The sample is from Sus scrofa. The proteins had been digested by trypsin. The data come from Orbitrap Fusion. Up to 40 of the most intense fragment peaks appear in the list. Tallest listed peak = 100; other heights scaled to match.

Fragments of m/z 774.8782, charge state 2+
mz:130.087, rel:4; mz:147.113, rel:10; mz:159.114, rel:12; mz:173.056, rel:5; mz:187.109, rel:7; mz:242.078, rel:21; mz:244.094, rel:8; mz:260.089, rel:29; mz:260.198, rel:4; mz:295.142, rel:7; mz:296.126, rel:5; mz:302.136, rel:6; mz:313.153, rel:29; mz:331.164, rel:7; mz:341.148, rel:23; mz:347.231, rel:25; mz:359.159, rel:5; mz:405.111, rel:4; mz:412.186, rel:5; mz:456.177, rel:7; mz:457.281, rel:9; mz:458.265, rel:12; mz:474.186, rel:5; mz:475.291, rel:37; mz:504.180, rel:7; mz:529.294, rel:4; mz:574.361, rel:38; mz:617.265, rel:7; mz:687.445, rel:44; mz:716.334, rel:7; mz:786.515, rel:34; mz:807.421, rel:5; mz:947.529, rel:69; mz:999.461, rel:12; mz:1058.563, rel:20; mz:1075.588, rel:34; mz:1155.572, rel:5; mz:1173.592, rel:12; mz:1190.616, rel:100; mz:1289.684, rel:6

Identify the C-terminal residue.
Lysine [K].

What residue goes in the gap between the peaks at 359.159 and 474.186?
The interval measures 115.027 and matches aspartate (D), residue mass 115.027.

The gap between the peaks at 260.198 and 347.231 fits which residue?
Peak-to-peak difference 87.033; matches serine (S), residue mass 87.032.

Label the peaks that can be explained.
y1-17 (130.09), y1 (147.11), internal-SV-28 (159.11), b2 (173.06), internal-SV (187.11), b3-18 (242.08), internal-DQ (244.09), b3 (260.09), y2 (260.20), internal-DSV (302.14), a4 (331.16), b4-18 (341.15), y3 (347.23), b4 (359.16), internal-DQC[Carboxymethyl] (405.11), b5-18 (456.18), y4-18 (457.28), y4-17 (458.27), b5 (474.19), y4 (475.29), internal-VDQC[Carboxymethyl] (504.18), y9-18^2+ (529.29), y5 (574.36), y6 (687.45), y7 (786.52), y8 (947.53), y9-17 (1058.56), y9 (1075.59), y10-17 (1173.59), y10 (1190.62), y11 (1289.68)

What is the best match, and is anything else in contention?
GDSVDQC[Carboxymethyl]VLVQSIK
Probability: 90%
Lower-ranked matches: none close

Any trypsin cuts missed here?
There are none.

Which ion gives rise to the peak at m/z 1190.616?
Peak at m/z 1190.616, assigned y10: the last 10 residues (DQCVLVQSIK), charge 1+.

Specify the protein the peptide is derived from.
Collagen alpha-3(VI) chain (A0A8D0SQJ0), residues 1873 to 1886; it is shared, with other genes numbering 4.

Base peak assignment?
m/z 1190.616 is y10: the last 10 residues (DQCVLVQSIK), charge 1+.